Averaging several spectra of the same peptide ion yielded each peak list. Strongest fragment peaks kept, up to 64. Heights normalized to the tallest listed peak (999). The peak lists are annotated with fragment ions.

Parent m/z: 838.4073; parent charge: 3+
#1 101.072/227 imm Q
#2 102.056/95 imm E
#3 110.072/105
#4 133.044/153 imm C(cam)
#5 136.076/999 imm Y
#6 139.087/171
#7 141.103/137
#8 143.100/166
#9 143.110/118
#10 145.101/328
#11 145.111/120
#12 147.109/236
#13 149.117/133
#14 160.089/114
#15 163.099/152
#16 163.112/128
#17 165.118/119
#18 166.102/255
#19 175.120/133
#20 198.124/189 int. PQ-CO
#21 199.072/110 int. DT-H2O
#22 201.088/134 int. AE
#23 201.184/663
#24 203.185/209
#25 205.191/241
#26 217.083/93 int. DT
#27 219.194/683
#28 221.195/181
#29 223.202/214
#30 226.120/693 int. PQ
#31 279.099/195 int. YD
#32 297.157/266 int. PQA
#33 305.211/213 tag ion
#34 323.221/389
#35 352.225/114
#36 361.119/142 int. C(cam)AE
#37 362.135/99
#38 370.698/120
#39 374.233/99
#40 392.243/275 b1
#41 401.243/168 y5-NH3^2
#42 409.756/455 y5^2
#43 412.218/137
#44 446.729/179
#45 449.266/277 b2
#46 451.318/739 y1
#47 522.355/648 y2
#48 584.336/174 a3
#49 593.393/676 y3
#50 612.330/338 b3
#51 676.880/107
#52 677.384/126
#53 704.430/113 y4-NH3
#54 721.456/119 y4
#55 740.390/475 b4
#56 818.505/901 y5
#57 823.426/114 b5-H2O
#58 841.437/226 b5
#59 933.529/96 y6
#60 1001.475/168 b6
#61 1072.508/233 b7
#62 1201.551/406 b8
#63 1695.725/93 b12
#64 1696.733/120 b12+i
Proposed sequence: (itraq8)-SGYQTC(cam)AEYDTDPQAAK(itraq8), probability 0.99
Molecular formula: C93[13C]14H165N27[15N]2O38S
Theoretical neutral mass: 2512.2001 Da
Matched intensity: 63%
Cleavages seen: 14 of 16

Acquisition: The sample was obtained from Escherichia coli. Fragmentation = HCD.